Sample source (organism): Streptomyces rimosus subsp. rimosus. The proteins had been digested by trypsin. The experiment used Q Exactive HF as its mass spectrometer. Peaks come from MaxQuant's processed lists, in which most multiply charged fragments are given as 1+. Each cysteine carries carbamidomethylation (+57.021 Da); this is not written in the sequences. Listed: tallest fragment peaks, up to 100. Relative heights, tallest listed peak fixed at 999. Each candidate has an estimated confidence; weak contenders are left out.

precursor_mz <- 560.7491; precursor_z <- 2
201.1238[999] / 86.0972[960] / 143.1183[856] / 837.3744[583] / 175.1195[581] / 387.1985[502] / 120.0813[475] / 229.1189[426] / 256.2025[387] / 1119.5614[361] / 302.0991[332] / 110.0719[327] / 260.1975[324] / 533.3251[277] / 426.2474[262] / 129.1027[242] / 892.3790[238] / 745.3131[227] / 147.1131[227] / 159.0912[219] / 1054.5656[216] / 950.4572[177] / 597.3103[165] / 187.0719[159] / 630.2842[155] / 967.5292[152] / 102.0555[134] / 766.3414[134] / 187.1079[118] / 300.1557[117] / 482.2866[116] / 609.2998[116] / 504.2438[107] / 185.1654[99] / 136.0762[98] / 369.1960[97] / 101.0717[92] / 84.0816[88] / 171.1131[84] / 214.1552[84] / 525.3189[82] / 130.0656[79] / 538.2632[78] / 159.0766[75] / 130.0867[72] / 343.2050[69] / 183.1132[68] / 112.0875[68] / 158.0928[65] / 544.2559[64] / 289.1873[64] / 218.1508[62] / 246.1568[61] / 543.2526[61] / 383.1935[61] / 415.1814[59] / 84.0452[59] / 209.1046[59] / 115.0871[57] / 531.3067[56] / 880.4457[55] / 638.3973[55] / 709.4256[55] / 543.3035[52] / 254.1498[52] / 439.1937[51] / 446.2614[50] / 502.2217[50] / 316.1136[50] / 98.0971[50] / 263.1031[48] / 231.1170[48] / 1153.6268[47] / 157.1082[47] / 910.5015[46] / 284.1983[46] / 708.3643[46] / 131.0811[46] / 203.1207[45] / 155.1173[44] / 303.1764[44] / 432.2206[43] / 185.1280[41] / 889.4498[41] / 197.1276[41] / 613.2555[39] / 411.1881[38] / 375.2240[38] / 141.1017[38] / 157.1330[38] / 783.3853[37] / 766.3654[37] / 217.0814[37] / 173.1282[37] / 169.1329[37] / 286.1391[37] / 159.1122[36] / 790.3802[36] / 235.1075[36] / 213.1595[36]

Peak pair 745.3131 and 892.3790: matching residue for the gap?
The difference is 147.0659, which corresponds to phenylalanine (F), residue mass 147.0684.

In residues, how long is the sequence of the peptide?
Its length is 9 residues.

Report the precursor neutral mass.
1119.484 Da, the result of (m/z minus 1.00728) times 2.

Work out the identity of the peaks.
175.1195 y1 | 387.1985 y3 | 502.2217 y4 | 630.2842 y5 | 745.3131 y6 | 892.3790 y7 | 229.1189 b2 | 157.1082 y1-H2O | 158.0928 y1-NH3 | 613.2555 y5-NH3 | 201.1238 a2 | 504.2438 LFDQ internal | 84.0452 immonium Q-NH3 | 86.0972 immonium L/I | 101.0717 immonium Q | 112.0875 immonium R-NH3 | 120.0813 immonium F

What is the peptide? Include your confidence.
DLFDQDPDR [confident]

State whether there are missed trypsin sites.
None were missed.

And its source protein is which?
Glucose-6-phosphate isomerase (pgi, A0ABY3Z9F7), residues 31 to 39.